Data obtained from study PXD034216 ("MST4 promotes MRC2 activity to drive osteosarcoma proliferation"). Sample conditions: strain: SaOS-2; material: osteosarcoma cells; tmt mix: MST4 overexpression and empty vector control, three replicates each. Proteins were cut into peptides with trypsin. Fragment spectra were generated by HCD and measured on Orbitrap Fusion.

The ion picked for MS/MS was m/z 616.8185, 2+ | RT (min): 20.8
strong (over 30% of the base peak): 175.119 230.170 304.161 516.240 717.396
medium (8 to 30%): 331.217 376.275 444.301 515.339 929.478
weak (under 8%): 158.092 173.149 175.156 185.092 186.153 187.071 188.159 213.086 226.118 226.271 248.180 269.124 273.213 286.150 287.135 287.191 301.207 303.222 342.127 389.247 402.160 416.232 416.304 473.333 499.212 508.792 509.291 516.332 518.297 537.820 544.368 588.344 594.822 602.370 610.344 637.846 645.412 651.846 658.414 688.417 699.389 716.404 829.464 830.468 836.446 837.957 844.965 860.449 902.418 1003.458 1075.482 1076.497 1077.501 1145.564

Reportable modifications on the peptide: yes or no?
Reportable modification: yes; a TMT 6/10/11-plex tag on the N-terminus.

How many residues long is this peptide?
Peptide length = 9 residues.

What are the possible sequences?
(tmt)-TIASDPDER
Reliability: firm, 99%

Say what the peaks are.
175.12 (y1) | 304.16 (y2) | 516.24 (y4) | 902.42 (y8) | 331.22 (b1) | 444.30 (b2) | 515.34 (b3) | 602.37 (b4) | 717.40 (b5) | 929.48 (b7) | 158.09 (y1-NH3) | 286.15 (y2-H2O) | 287.14 (y2-NH3) | 402.16 (y3-NH3) | 499.21 (y4-NH3) | 699.39 (b5-H2O) | 303.22 (a1) | 416.30 (a2) | 185.09 (DP-CO internal) | 213.09 (DP internal) | 342.13 (PDE internal) | 230.17 (tag ion)

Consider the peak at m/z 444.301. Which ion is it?
You are looking at b2 at m/z 444.301, which corresponds to the first 2 residues (TI), charge 1+.

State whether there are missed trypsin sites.
The peptide contains none.